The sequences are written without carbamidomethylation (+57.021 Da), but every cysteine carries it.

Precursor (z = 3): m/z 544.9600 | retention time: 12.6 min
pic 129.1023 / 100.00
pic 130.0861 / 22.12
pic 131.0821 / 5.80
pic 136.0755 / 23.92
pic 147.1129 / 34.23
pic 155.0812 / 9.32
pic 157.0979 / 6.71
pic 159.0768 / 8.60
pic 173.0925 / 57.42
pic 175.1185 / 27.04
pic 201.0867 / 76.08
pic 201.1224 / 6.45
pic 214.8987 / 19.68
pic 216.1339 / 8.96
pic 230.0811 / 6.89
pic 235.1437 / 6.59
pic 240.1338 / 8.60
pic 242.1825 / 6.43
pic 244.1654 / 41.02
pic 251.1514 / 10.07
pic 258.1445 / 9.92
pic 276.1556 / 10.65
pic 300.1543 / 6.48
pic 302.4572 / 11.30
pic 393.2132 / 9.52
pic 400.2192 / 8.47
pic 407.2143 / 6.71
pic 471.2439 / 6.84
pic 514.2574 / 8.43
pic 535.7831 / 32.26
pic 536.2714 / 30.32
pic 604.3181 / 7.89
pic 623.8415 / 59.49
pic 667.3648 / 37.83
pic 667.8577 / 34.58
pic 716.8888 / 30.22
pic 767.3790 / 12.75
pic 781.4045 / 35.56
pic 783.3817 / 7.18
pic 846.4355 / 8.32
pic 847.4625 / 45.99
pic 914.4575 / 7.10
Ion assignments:
ion	m/z
y1-H2O	129.1023
y1-NH3	130.0861
immonium Y	136.0755
y1	147.1129
a2	173.0925
b2	201.0867
internal SK	216.1339
y2	244.1654
b3	300.1543
internal PSSK	400.2192
y11^2	623.8415
y12^2	667.3648
y13^2	716.8888
y14^2	781.4045
y7	847.4625
Sequences that fit:
  AEVSPSSKPYSQKPK	confident
Modified residues: none; Elemental formula: C72H117N19O24; Error: +3.8 ppm; Observed mass: 1631.858 Da

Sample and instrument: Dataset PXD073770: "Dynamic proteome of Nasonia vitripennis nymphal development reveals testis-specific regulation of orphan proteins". In terms of species, the sample is from Nasonia vitripennis. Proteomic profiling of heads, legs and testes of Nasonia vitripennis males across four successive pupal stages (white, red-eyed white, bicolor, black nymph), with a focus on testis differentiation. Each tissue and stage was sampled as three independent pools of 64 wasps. Proteolysis was carried out with trypsin. Instrument = Q Exactive HF.